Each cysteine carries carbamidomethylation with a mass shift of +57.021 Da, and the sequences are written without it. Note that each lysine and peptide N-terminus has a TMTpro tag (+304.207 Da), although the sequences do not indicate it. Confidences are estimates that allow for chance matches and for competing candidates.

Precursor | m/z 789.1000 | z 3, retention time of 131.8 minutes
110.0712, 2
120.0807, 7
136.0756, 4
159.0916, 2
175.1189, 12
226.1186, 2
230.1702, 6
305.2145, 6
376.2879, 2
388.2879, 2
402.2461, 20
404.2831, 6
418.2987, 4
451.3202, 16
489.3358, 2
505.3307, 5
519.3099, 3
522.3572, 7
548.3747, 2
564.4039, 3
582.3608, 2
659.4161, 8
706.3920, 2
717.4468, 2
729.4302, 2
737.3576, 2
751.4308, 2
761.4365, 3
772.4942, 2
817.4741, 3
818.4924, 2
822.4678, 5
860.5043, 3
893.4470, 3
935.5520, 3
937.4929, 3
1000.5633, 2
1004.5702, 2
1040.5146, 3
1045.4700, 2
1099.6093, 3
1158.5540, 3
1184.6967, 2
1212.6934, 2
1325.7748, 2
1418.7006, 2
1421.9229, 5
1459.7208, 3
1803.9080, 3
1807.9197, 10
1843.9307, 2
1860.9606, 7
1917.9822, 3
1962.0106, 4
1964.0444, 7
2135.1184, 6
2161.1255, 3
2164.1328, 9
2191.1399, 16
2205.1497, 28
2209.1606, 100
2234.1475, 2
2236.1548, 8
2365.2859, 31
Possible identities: unknown
Measured neutral mass: 2364.278 Da

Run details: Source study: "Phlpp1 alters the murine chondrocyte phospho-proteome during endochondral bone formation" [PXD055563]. The biological source of the sample is Mus musculus. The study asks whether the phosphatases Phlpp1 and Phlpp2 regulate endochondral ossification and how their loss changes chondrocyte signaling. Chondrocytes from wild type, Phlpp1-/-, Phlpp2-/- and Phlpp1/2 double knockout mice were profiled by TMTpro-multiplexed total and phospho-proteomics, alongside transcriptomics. Sample conditions: material: chondrocytes; extract: total protein (unenriched); fraction: 06. Digestion was done with trypsin. Data were collected on Orbitrap Fusion Lumos.